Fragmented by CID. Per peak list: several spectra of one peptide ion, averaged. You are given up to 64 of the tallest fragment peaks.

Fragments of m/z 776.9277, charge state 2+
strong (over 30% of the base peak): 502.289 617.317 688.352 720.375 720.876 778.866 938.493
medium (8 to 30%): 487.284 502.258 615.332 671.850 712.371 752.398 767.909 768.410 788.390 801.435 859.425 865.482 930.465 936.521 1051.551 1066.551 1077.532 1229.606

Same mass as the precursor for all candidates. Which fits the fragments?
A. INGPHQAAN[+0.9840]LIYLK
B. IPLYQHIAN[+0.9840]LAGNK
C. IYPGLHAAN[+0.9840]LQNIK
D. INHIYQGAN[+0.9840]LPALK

Which one? B, IPLYQHIAN[+0.9840]LAGNK. b and y ions that find a matching peak: 1 for A, 14 for B, 6 for C and 1 for D.

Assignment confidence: 98%
Fragment annotation: 487.284 -> b4 | 502.258 -> int. PLYQ | 502.289 -> y5 | 617.317 -> y6 | 671.850 -> y12++ | 688.352 -> y7 | 720.375 -> y13++ | 720.876 -> y13++ isotope | 752.398 -> b6 | 767.909 -> precursor-H2O++ | 768.410 -> precursor-NH3++ | 801.435 -> y8 | 865.482 -> b7 | 936.521 -> b8 | 938.493 -> y9 | 1051.551 -> b9 | 1066.551 -> y10 | 1229.606 -> y11